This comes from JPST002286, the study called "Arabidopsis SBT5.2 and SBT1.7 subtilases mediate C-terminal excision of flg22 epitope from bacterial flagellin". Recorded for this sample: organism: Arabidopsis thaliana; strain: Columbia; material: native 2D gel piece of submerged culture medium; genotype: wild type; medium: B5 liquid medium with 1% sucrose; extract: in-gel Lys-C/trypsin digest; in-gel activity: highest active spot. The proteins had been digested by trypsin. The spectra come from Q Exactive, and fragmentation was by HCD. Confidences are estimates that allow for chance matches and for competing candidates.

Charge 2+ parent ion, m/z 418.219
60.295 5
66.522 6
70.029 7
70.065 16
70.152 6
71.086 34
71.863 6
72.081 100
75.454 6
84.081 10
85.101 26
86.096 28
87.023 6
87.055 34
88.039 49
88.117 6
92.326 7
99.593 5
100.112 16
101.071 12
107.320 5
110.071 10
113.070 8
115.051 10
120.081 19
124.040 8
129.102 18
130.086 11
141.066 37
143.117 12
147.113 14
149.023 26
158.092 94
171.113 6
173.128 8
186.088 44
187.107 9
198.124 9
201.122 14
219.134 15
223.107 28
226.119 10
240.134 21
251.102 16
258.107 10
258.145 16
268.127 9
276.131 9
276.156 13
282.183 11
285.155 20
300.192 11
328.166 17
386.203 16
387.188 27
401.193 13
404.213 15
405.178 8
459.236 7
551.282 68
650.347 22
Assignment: NAVFQEK - 99%
Modifications: none
Molecular formula: C37H58N10O12
Intensity explained: 53%
Bond coverage: 5 of 6
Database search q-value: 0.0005
From protein: Uncharacterized protein AT4g34150 (At4g34150, O49490)
Location: 77-83
Observed mass: 834.423 Da
Stretches of unproven order: N1-A2
Ions assigned:
  72.081 imm V
  84.081 imm K-NH3
  87.055 a1
  101.071 imm Q
  120.081 imm F
  129.102 y1-H2O
  130.086 y1-NH3
  143.117 AV-CO internal
  147.113 y1
  158.092 a2
  171.113 AV internal
  186.088 b2
  258.107 QE internal
  258.145 y2-H2O
  268.127 b3-NH3
  276.156 y2
  285.155 b3
  386.203 y3-H2O
  387.188 y3-NH3
  404.213 y3
  405.178 FQE internal
  551.282 y4
  650.347 y5